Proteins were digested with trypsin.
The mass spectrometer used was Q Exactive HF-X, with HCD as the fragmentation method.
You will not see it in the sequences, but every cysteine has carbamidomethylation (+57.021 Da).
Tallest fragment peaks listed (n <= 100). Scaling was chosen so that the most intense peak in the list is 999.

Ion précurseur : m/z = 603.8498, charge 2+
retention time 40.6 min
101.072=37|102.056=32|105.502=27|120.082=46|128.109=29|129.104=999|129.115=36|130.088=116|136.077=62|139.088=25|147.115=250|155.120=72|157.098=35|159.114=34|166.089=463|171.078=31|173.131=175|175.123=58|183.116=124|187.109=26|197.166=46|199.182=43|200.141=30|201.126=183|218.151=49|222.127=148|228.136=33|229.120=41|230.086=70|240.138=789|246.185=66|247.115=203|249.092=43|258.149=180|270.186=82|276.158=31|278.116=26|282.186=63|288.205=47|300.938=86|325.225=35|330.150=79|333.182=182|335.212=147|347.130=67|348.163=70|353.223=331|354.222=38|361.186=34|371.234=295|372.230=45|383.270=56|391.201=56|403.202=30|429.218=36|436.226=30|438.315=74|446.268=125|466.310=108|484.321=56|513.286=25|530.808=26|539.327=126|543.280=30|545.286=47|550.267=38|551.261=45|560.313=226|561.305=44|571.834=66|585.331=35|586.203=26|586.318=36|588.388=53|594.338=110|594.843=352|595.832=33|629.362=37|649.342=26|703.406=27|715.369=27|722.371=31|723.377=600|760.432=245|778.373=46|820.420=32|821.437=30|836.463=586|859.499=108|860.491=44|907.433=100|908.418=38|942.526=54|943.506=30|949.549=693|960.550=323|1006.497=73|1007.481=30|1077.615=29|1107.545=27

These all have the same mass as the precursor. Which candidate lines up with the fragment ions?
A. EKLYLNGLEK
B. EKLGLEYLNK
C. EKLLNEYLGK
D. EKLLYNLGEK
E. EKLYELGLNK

Answer: D (EKLLYNLGEK).

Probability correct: 99%
Explained peaks: 102.056: a1, 129.104: y1-H2O, 130.088: y1-NH3, 136.077: Imm-Y, 147.115: y1, 200.141: internal NL-CO, 228.136: internal NL, 240.138: b2-H2O, 258.149: b2, 276.158: y2, 278.116: internal YN, 333.182: y3, 353.223: b3-H2O, 371.234: b3, 391.201: internal LYN, 446.268: y4, 466.310: b4-H2O, 484.321: b4, 530.808: y9-NH3++, 539.327: y9++, 543.280: y5-NH3, 560.313: y5, 594.843: p-H2O++, 723.377: y6, 836.463: y7, 949.549: y8